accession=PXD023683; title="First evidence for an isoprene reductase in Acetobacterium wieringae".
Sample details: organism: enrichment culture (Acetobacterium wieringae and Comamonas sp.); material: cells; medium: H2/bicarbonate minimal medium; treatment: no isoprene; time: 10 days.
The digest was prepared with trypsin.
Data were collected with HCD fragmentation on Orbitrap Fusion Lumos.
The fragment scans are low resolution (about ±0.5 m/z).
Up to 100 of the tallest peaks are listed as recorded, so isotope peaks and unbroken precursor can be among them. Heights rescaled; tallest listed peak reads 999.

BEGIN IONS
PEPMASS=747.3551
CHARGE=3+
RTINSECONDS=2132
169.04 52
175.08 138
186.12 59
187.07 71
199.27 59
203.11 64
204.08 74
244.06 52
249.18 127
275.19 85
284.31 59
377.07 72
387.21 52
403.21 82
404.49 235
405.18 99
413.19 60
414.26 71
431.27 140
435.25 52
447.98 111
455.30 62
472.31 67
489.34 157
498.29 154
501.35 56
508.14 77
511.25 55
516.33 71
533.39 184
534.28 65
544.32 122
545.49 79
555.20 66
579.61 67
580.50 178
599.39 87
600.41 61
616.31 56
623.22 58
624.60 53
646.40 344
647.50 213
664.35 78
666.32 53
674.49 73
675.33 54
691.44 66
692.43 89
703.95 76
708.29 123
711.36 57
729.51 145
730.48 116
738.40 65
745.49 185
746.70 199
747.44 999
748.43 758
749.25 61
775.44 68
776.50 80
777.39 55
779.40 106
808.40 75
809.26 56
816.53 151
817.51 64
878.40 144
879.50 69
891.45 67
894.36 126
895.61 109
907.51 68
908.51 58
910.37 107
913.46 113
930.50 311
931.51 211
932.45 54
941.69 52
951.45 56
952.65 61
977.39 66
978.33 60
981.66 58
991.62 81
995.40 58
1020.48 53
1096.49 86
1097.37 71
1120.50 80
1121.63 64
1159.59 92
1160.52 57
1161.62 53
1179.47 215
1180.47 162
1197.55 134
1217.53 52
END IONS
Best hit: AMPAHADTDADTINAVLEEAGK
How sure: 0.99
Alternatives: none found
Formula: C93H150N26O36S
Calculated monoisotopic mass: 2239.0427 Da
Share of listed intensity explained: 21%
Neutral mass: 2239.043 Da
Matched peaks:
y2: 204.08
y3: 275.19
y5: 533.39
y6: 646.40
y8: 816.53
y9: 930.50
b2: 203.11
b9: 910.37
b11: 1096.49
b12: 1197.55
b12^2: 599.39
y4-NH3: 387.21
y5-NH3: 516.33
a2: 175.08
y5 13C: 534.28
y8 13C: 817.51
y9 13C: 931.51
b11 13C: 1097.37